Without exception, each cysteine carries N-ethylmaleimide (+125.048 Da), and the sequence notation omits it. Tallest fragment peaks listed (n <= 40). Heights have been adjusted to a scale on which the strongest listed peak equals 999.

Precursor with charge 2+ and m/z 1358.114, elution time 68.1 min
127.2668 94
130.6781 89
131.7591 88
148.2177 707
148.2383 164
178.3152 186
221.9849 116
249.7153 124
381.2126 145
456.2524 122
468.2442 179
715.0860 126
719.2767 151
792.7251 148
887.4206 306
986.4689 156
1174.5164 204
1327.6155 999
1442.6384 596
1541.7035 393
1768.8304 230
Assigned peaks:
1327.6155: y12
1442.6384: y13
1541.7035: y14
887.4206: y8
1768.8304: y16
1174.5164: b12
468.2442: y4
719.2767: b8
381.2126: y3
Sequences that fit:
#1 TTSAADGDEVNIVDPEDVGYQASFSK	90%
Chemical formula: C115H175N29O47 | Intensity explained: 60%

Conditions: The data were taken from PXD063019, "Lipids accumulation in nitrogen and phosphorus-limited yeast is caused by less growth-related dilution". Organisms in this study: Yarrowia lipolytica and Rhodotorula toruloides. Recorded for this sample: strain: IFO0880; material: cells; method: label-free data-dependent acquisition, Orbitrap Fusion Lumos. The proteins had been digested by trypsin. The experiment used HCD for fragmentation.